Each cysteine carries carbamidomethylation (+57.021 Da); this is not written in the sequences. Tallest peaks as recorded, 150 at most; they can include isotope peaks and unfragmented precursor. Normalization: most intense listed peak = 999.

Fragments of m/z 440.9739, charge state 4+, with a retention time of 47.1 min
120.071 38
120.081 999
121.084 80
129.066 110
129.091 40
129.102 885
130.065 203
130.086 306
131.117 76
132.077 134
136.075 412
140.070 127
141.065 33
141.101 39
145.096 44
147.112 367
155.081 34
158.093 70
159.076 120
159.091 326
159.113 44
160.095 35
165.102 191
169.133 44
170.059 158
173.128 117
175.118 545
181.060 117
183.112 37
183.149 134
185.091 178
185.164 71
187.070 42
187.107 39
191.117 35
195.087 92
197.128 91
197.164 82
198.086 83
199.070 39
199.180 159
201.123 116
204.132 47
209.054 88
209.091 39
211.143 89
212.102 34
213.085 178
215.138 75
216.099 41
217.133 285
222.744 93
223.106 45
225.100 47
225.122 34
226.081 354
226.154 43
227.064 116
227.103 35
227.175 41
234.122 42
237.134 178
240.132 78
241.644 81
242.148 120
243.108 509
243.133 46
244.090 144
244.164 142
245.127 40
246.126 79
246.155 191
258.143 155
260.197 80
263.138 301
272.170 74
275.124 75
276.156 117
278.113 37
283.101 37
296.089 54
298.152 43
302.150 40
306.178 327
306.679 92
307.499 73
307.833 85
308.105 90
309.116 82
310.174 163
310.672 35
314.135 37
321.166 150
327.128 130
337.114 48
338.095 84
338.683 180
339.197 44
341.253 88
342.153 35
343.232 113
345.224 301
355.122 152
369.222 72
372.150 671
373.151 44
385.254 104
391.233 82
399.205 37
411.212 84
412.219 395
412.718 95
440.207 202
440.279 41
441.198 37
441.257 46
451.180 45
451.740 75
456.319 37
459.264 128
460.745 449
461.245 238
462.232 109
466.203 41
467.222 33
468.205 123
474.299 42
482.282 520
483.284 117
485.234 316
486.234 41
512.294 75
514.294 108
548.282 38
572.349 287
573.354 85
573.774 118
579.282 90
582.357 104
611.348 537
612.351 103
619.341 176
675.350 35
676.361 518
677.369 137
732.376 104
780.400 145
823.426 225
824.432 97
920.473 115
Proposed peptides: {"NQELIQDPFGHHVAR": 0.99}
PTMs: none | Chemical formula: C77H117N25O23 | Theoretical neutral mass: 1759.8754 Da | Precursor error: -5.1 ppm | Matched intensity: 47% | Backbone bonds with an ion: 11 of 14 | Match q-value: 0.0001 | Protein: Nucleolar protein 9 (Nop9, Q8BMC4) | Location: 588-602 | Protein's organism: Mus musculus | Order not shown by the fragments: N1-Q2, I5-D7
Ions assigned: 120.081 immonium F, 372.150 b3, 175.118 y1, 482.282 y4, 676.361 y6, 243.108 b2, 460.745 y8++, 412.219 y7++, 226.081 b2-NH3, 485.234 b4, 345.224 y3, 217.133 internal PF-CO, 461.245 y8++ iso1, 823.426 y7, 246.155 y2, 338.683 y6++, 185.091 internal DP-CO, 213.085 internal DP, 237.134 internal HV, 619.341 y5, 310.174 y5++, 199.180 internal LI-CO, 355.122 b3-NH3, 244.090 internal QD, 677.369 y6 iso1, 468.205 b4-NH3, 242.148 internal IQ, 573.774 y10-NH3++, 483.284 y4 iso1, 824.432 y7 iso1, 412.718 y7++ iso1, 195.087 internal GH, 307.833 y8+++ iso1, 241.644 y4++, 121.084 immonium F iso1, 275.124 internal HH, 215.138 internal EL-CO, 307.499 y8+++, 158.093 y1-NH3, 225.100 b2-H2O, 243.133 internal EL, 373.151 b3 iso1, 486.234 b4 iso1, 227.175 internal LI, 302.150 internal PFG, 245.127 internal PF, 342.153 internal FGH, 310.672 y5++ iso1, 225.122 internal EL-H2O, 467.222 b4-H2O

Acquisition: This sample is of Mus musculus origin. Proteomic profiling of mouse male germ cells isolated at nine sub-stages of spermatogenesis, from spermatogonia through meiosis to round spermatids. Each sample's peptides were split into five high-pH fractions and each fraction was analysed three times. Recorded for this sample: material: male germ cells; fraction: fraction 2. Proteins were cut into peptides with trypsin. Which instrument and fragmentation? Q Exactive HF and HCD.